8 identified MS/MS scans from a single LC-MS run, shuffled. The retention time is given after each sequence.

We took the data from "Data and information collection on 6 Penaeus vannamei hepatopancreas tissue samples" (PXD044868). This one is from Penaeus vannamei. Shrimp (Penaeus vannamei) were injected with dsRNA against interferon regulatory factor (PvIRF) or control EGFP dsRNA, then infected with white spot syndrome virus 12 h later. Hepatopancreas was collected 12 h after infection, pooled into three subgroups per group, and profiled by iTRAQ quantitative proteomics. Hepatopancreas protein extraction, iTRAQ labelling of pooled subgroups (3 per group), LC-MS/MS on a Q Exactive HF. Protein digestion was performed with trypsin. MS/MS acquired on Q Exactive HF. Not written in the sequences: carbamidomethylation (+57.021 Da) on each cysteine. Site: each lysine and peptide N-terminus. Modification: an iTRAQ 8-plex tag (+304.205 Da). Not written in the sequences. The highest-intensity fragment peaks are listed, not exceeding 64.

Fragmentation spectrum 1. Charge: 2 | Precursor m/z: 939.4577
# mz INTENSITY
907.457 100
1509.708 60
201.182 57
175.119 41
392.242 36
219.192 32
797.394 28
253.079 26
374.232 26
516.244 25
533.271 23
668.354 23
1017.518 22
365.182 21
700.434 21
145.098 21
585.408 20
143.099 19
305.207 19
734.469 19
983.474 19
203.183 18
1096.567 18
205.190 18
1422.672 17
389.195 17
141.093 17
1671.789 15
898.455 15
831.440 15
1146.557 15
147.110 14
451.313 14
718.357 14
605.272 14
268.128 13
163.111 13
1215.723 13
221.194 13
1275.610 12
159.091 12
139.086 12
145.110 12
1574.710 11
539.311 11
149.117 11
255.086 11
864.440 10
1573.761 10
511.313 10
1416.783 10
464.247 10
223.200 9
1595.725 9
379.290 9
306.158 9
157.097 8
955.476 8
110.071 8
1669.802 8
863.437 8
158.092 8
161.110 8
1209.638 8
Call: SFEEWLLSEM[Oxidation]MR 95%; alternatively SFEEWLLSEMM[Oxidation]R 5%
Peaks accounted for (top candidate): 158.092 [y1-NH3], 159.091 [Imm-W], 175.119 [y1], 306.158 [y2], 389.195 [y3-CH4SO], 392.242 [b1], 511.313 [a2], 539.311 [b2], 605.272 [y5-CH4SO], 668.354 [b3], 718.357 [y6-CH4SO], 797.394 [b4], 831.440 [y7-CH4SO], 907.457 [p-CH4SO²⁺], 955.476 [a5], 983.474 [b5], 1017.518 [y8-CH4SO], 1096.567 [b6], 1146.557 [y9-CH4SO], 1209.638 [b7], 1422.672 [y11-CH4SO]
Elution time: 54.4 minutes

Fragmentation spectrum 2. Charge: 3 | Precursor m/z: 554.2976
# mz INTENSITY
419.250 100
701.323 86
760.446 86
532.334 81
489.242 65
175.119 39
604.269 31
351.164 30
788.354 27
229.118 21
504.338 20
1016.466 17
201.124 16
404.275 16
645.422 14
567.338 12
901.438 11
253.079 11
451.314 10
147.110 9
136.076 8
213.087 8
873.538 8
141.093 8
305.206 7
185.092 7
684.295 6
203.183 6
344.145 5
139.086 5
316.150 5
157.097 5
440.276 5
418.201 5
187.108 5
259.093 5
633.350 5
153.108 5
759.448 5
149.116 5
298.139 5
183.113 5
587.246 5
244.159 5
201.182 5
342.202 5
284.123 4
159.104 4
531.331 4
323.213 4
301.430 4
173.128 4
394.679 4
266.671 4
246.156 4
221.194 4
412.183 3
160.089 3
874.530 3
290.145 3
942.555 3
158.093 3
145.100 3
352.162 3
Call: NILDLSPDAQDR 99%
Peaks accounted for: 157.097 [internal SP-CO], 158.093 [y1-NH3], 173.128 [internal LS-CO], 175.119 [y1], 183.113 [internal LS-H2O], 185.092 [internal SP], 201.124 [internal LS], 213.087 [internal PD], 229.118 [internal LD], 284.123 [internal PDA], 290.145 [y2], 298.139 [internal DLS-H2O], 316.150 [internal DLS], 342.202 [internal ILD], 351.164 [y6²⁺], 394.679 [y7²⁺], 412.183 [internal PDAQ], 418.201 [y3], 419.250 [b1], 489.242 [y4], 532.334 [b2], 587.246 [y5-NH3], 604.269 [y5], 645.422 [b3], 684.295 [y6-NH3], 701.323 [y6], 760.446 [b4], 788.354 [y7], 873.538 [b5], 901.438 [y8], 942.555 [b6-H2O], 1016.466 [y9]
Elution time: 41.4 minutes

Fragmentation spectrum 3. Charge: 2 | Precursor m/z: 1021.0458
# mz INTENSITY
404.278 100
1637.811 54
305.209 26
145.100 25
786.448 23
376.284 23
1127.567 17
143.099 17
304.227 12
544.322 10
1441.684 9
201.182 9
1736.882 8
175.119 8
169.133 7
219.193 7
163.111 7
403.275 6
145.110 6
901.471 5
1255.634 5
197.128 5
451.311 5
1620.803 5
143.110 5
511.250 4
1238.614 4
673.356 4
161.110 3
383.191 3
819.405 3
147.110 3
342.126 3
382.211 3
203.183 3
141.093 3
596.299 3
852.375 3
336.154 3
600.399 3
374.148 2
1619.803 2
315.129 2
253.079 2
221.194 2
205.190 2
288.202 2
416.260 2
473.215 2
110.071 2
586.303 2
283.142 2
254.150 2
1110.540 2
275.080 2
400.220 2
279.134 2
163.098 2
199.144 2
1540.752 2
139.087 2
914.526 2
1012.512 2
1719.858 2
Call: VPVGEQPEDIEQQIR 99%
Peaks accounted for: 169.133 [internal PV-CO], 175.119 [y1], 197.128 [internal PV], 254.150 [internal PVG], 288.202 [y2], 305.209 [tag ion], 315.129 [internal GEQ], 342.126 [internal PED], 376.284 [a1], 383.191 [internal PVGE], 404.278 [b1], 416.260 [y3], 511.250 [internal PVGEQ], 544.322 [y4], 600.399 [b3], 673.356 [y5], 786.448 [y6], 819.405 [y14²⁺], 901.471 [y7], 914.526 [b6], 1012.512 [y8-H2O], 1110.540 [y9-NH3], 1127.567 [y9], 1238.614 [b9-NH3], 1255.634 [b9], 1441.684 [y12], 1540.752 [y13], 1619.803 [y14-H2O], 1620.803 [y14-NH3], 1637.811 [y14], 1736.882 [b13-NH3]
Elution time: 38.9 minutes

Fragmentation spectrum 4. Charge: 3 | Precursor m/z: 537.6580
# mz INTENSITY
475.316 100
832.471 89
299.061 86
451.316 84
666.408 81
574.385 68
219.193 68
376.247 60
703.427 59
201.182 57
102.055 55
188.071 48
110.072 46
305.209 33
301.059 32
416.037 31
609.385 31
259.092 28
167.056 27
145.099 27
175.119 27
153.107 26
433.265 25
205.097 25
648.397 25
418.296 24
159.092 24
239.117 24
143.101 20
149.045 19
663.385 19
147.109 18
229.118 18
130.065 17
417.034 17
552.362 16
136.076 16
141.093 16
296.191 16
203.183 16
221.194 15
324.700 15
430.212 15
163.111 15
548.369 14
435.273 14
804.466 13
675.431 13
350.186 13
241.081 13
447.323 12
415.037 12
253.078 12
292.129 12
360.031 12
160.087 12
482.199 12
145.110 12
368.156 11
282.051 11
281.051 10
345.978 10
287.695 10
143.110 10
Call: AVVEELGGTK 99%
Peaks accounted for: 102.055 [Imm-E], 296.191 [y3-H2O²⁺], 305.209 [tag ion], 324.700 [y4-H2O²⁺], 376.247 [b1], 447.323 [a2], 451.316 [y1], 475.316 [b2], 552.362 [y2], 574.385 [b3], 609.385 [y3], 648.397 [y4-H2O], 666.408 [y4], 675.431 [a4], 703.427 [b4], 832.471 [b5]
Elution time: 35.9 minutes

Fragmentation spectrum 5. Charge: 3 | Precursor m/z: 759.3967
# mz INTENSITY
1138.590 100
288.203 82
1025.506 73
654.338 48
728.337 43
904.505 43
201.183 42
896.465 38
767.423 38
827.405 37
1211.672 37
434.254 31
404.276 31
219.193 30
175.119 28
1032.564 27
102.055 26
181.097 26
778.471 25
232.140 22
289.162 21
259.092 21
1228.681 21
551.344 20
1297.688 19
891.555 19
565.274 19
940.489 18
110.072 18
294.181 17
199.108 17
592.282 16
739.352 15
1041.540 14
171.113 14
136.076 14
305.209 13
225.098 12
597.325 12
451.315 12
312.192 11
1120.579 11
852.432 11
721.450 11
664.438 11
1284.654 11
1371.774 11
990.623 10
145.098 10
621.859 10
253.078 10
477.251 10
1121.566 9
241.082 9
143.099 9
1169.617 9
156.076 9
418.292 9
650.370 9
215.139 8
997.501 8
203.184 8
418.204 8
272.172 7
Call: EYGIEELPTLVYFENR 99%
Peaks accounted for: 102.055 [Imm-E], 136.076 [Imm-Y], 171.113 [internal GI], 175.119 [y1], 181.097 [internal PT-H2O], 199.108 [internal PT], 215.139 [internal TL], 241.082 [internal EE-H2O], 259.092 [internal EE], 289.162 [y2], 294.181 [internal LPT-H2O], 312.192 [internal LPT], 418.204 [y3], 434.254 [b1], 565.274 [y4], 597.325 [b2], 654.338 [b3], 728.337 [y5], 767.423 [b4], 827.405 [y6], 896.465 [b5], 940.489 [y7], 1025.506 [b6], 1041.540 [y8], 1120.579 [b7-H2O], 1121.566 [y9-NH3], 1138.590 [b7]
Elution time: 55.2 minutes

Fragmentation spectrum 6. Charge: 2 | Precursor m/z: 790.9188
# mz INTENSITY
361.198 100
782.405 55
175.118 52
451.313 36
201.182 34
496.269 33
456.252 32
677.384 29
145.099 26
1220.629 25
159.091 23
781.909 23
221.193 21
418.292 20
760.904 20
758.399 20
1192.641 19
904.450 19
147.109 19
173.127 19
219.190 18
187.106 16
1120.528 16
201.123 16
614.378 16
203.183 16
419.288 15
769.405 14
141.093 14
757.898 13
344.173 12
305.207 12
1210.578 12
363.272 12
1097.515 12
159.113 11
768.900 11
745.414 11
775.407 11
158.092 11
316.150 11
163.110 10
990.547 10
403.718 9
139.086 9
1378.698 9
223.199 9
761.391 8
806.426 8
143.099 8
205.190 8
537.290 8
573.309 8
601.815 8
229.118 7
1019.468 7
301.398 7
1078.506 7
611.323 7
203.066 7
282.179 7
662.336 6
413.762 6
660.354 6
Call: RTDELATEWR 99%
Peaks accounted for: 158.092 [y1-NH3], 159.091 [Imm-W], 175.118 [y1], 344.173 [y2-NH3], 361.198 [y2], 537.290 [b7-H2O²⁺], 601.815 [b8-H2O²⁺], 660.354 [b3-NH3], 662.336 [y5], 677.384 [b3], 775.407 [y6], 781.909 [p-H2O²⁺], 782.405 [p-NH3²⁺], 806.426 [b4], 904.450 [y7], 990.547 [b6], 1019.468 [y8], 1120.528 [y9], 1192.641 [a8], 1220.629 [b8]
Elution time: 31.6 minutes

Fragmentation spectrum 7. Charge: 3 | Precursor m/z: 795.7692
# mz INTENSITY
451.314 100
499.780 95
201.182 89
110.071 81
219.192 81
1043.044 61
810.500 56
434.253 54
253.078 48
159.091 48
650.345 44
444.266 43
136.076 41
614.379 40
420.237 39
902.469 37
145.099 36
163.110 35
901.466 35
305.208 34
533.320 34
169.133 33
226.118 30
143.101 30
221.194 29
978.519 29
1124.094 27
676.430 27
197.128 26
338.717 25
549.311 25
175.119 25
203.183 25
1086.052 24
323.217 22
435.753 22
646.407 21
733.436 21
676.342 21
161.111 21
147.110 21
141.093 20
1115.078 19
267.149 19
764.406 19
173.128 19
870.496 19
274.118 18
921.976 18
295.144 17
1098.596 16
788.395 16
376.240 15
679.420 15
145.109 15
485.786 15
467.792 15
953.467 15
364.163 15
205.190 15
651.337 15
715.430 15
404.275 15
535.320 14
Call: DILSHQVSDFEPVYK 99%
Peaks accounted for: 110.071 [Imm-H], 136.076 [Imm-Y], 420.237 [b1], 435.753 [b5²⁺], 451.314 [y1], 499.780 [b6²⁺], 533.320 [b2], 549.311 [b7²⁺], 614.379 [y2], 646.407 [b3], 650.345 [b9²⁺], 715.430 [b4-H2O], 733.436 [b4], 788.395 [b11²⁺], 810.500 [y4], 870.496 [b5]
Elution time: 43.4 minutes

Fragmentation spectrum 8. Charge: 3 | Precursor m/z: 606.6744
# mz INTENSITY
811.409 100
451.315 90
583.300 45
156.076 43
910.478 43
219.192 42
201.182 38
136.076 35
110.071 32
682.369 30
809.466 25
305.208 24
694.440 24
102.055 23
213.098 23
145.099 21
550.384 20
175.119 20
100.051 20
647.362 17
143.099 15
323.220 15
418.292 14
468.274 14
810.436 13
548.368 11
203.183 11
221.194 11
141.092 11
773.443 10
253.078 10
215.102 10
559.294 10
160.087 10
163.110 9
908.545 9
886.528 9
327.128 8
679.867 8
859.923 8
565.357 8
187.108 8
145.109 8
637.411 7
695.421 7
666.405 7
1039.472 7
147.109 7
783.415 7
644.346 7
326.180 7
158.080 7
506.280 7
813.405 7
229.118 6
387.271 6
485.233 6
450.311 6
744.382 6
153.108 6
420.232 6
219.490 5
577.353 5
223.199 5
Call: YDVEVVDGSVK 99%
Peaks accounted for: 102.055 [Imm-E], 136.076 [Imm-Y], 187.108 [internal SV], 215.102 [internal DV], 229.118 [internal VE], 305.208 [tag ion], 451.315 [y1], 468.274 [b1], 550.384 [y2], 583.300 [b2], 637.411 [y3], 682.369 [b3], 694.440 [y4], 783.415 [a4], 809.466 [y5], 811.409 [b4], 910.478 [b5]
Elution time: 36.5 minutes